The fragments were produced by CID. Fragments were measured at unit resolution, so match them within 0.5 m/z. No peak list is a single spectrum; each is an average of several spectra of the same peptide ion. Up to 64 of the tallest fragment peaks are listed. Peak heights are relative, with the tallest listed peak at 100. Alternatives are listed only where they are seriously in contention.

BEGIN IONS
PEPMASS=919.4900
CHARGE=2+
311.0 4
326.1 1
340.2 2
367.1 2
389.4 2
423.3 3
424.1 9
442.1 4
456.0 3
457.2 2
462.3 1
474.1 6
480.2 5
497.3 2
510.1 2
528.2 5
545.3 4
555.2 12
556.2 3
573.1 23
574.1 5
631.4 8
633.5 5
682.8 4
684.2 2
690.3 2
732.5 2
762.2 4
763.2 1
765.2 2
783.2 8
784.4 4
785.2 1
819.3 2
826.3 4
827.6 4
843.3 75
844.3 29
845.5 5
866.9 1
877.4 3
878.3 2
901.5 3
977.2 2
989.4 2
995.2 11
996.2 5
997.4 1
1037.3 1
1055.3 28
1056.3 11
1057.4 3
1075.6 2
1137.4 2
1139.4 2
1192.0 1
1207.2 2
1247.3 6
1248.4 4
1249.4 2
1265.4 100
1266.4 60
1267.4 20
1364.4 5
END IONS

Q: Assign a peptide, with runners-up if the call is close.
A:
  ALMSAVPIPDPDLEKNK [0.99]

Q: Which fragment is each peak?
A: 843.3: y7+; 1055.3: y9+; 528.2: y9++; 1265.4: y11+; 1364.4: y12+; 682.8: y12++; 474.1: b5+; 573.1: b6+; 783.2: b8+; 995.2: b10+; 1207.2: b12+; 826.3: y7-NH3+; 1247.3: y11-H2O+; 456.0: b5-H2O+; 555.2: b6-H2O+; 765.2: b8-H2O+; 556.2: b6-H2O+ isotope; 574.1: b6+ isotope; 844.3: y7+ isotope; 996.2: b10+ isotope; 1056.3: y9+ isotope; 1266.4: y11+ isotope

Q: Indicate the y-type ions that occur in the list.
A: y7, y9, y11 and y12.

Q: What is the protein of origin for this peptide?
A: Oligopeptide transport ATP-binding protein OppF (oppF, P77737), residues 263 to 279.